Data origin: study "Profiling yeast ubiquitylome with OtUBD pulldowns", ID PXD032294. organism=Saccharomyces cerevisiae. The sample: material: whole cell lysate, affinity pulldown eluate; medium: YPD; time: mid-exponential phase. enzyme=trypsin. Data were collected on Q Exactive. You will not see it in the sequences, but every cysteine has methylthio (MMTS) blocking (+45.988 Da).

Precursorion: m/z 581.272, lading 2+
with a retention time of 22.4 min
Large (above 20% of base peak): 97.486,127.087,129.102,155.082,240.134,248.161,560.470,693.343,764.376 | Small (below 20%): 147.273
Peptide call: GPENAGSTAETK
Reliability: good
Formula: C46H76N14O21; Calculated monoisotopic mass: 1160.5309 Da; Intensity explained: 76%; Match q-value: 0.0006; Source protein: ADP-ribosylation factor guanine nucleotide-exchange factor SEC7 (SEC7, P11075); Residues: 53-64; Protein's organism: Saccharomyces cerevisiae; Neutral mass: 1160.529 Da; Order not shown by the fragments: G1-P2, E3-N4, G6-E10, T11-K12
Ions assigned: {"127.087": "a2", "129.102": "y1-H2O", "155.082": "b2", "248.161": "y2", "693.343": "y7", "764.376": "y8"}